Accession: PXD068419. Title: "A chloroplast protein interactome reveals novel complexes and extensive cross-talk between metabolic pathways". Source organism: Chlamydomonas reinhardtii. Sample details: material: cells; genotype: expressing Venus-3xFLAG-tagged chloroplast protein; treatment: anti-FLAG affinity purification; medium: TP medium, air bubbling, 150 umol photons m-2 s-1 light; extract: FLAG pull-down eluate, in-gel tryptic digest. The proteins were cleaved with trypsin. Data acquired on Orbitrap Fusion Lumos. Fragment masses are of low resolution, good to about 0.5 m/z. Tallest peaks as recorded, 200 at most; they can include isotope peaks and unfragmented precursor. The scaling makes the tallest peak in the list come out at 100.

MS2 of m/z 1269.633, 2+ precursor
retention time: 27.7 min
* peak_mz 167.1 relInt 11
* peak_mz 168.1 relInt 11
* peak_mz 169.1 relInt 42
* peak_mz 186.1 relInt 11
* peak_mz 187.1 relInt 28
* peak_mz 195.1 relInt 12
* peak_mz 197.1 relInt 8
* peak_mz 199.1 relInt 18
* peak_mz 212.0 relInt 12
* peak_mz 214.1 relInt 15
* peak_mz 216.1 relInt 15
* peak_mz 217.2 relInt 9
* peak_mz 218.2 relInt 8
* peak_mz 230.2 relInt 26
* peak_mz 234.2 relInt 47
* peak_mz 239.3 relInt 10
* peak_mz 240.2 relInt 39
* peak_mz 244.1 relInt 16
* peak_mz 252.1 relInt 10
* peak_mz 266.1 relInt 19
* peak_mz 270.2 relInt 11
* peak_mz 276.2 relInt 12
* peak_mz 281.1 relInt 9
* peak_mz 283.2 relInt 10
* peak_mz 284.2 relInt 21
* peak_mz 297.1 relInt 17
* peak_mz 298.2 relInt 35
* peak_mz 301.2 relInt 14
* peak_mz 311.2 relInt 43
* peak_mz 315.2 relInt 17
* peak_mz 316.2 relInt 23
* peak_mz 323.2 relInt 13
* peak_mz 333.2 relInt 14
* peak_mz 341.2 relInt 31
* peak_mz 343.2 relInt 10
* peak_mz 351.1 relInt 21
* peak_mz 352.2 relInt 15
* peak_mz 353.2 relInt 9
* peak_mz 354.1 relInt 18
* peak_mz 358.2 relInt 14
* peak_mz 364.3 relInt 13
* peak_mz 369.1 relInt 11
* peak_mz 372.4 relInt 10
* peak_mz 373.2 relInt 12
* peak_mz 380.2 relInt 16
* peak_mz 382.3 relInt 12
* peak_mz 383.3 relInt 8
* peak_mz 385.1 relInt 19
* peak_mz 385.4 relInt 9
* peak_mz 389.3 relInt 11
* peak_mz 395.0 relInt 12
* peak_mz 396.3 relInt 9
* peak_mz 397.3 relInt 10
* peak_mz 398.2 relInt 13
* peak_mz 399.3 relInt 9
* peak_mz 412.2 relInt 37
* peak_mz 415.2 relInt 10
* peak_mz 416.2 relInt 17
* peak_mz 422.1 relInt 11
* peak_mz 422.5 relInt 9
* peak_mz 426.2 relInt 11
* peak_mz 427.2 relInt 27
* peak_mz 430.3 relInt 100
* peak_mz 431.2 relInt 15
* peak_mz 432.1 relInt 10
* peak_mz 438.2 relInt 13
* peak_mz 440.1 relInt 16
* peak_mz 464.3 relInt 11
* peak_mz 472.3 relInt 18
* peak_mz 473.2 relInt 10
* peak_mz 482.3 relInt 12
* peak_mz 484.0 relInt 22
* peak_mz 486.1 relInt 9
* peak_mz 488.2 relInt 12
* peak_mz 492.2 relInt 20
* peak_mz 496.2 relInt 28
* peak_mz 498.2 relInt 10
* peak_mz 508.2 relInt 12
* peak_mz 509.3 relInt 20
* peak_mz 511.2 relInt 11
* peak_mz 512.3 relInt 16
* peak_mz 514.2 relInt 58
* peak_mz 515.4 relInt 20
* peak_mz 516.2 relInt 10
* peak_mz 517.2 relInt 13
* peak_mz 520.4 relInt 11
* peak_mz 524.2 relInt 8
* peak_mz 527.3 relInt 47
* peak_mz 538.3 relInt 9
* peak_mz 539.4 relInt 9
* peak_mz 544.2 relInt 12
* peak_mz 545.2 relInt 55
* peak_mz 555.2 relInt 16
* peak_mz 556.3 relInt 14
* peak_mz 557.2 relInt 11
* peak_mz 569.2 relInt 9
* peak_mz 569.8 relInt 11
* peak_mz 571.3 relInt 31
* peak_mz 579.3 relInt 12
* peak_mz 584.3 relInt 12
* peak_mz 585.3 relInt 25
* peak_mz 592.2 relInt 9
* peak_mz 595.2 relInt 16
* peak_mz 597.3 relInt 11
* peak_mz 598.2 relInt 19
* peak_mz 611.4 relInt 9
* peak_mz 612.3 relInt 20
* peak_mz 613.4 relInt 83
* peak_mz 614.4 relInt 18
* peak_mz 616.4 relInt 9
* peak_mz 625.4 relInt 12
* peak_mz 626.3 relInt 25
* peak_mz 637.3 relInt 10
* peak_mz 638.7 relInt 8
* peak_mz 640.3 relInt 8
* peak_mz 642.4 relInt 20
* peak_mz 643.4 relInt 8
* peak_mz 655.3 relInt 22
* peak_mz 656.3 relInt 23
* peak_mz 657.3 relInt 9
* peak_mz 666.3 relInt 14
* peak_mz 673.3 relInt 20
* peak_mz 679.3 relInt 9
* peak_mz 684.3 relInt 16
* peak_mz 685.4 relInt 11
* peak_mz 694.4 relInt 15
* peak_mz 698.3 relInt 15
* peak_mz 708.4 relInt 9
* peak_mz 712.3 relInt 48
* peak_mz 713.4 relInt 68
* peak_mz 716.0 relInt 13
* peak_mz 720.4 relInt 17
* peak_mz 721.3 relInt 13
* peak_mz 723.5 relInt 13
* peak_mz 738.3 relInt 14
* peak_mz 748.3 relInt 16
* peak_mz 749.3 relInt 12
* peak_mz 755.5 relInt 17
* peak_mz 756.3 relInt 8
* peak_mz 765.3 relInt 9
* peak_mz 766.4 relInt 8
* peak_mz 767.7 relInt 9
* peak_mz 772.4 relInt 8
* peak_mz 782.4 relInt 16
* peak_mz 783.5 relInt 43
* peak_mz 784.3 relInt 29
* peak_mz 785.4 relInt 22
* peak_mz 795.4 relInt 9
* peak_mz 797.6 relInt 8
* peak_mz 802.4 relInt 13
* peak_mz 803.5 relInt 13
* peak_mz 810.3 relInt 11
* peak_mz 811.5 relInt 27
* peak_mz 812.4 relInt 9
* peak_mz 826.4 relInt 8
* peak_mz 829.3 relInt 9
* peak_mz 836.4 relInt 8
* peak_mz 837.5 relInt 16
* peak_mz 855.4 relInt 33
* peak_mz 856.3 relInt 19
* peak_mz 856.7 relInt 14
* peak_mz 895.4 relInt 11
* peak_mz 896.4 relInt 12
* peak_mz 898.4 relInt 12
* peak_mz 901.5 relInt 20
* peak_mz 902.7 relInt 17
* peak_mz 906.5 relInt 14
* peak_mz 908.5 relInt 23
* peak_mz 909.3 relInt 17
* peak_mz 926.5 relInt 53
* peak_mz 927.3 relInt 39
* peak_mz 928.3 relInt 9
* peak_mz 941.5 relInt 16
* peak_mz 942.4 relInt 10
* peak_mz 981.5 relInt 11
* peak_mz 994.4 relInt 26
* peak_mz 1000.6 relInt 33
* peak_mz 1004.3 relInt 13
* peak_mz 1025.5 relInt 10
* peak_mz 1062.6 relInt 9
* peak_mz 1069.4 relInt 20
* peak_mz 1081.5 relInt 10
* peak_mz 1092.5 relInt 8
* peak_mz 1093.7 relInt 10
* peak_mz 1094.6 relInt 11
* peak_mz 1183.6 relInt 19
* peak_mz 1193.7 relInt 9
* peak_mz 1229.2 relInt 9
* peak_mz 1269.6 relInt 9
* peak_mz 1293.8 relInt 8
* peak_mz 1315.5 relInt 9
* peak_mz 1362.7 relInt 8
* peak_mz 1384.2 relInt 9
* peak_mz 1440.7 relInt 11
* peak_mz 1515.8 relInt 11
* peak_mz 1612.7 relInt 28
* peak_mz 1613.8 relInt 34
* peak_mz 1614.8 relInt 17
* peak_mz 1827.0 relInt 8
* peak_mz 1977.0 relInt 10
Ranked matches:
1. TKGEEPAAAAPAESEVVVEENPVSK (near certain)
Mods: none | Formula: C108H176N28O42 | Calculated mass: 2537.2497 Da | Matched intensity: 27% | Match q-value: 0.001 | Organism: Chlamydomonas reinhardtii | Measured neutral mass: 2537.251 Da | Order taken from the database: T1-K2, G3-E4, E13-V16, S24-K25
Fragment assignments:
216.1,y2-H2O
230.2,b2
234.2,y2
270.2,b3-NH3
315.2,y3-H2O
316.2,y3-NH3
333.2,y3
398.2,b4-H2O
416.2,b4
430.3,y4
431.2,y4 M+1
527.3,b5-H2O
544.2,y5
545.2,b5
625.4,b6-NH3
642.4,b6
643.4,b6 M+1
655.3,y6-H2O
673.3,y6
713.4,b7
802.4,y7
837.5,b9-H2O
855.4,b9
856.3,b9 M+1
901.5,y8
908.5,b10-H2O
909.3,b10-H2O M+1
926.5,b10
927.3,b10 M+1
1000.6,y9
1094.6,b12
1293.8,b14-NH3
1515.8,y14
1612.7,y15
1613.8,y15 M+1
1977.0,b20-H2O or y20-NH3